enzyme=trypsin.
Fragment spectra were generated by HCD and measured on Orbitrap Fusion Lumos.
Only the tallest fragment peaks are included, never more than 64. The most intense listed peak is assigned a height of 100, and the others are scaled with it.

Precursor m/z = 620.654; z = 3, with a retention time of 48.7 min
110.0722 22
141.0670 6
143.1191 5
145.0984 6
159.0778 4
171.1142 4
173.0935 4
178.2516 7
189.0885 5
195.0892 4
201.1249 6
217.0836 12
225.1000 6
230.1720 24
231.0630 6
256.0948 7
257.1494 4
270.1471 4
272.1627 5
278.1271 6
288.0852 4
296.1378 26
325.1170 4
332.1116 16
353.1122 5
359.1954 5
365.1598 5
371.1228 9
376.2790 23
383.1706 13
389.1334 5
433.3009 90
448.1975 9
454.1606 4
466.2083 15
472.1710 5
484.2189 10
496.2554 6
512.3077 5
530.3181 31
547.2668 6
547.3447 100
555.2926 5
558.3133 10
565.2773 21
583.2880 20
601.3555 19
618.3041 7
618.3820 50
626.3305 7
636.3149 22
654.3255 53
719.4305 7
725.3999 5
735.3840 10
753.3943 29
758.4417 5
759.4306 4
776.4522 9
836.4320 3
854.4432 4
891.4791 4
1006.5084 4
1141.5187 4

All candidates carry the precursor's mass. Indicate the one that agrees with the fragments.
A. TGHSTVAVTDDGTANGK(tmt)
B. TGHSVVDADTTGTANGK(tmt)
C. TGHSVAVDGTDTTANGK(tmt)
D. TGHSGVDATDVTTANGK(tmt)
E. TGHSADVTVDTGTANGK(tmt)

TGHSTVAVTDDGTANGK(tmt) (A). Matched b and y ions by option: 17 for A, 10 for B, 10 for C, 9 for D and 10 for E.

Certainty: 0.99
What each peak is: H immonium 110.0722, b2-18 141.0670, int. VA-28 143.1191, int. TA-28 145.0984, b2 159.0778, int. VA 171.1142, int. TA 173.0935, int. ST 189.0885, int. GH 195.0892, int. TV 201.1249, int. TD 217.0836, int. HS 225.1000, tag ion 230.1720, int. DD 231.0630, int. TVA 272.1627, b3-18 278.1271, int. DDG 288.0852, b3 296.1378, int. TDD 332.1116, int. STVA 359.1954, b4-18 365.1598, y1 376.2790, b4 383.1706, int. TDDG 389.1334, y2 433.3009, b5-18 466.2083, b5 484.2189, y3-17 530.3181, y3 547.3447, a6 555.2926, b6-18 565.2773, b6 583.2880, y4-17 601.3555, y4 618.3820, a7 626.3305, b7-18 636.3149, b7 654.3255, y5 719.4305, a8 725.3999, b8-18 735.3840, b8 753.3943, y6-18 758.4417, y6-17 759.4306, y6 776.4522, b9-18 836.4320, b9 854.4432, y7 891.4791, y8 1006.5084, b12 1141.5187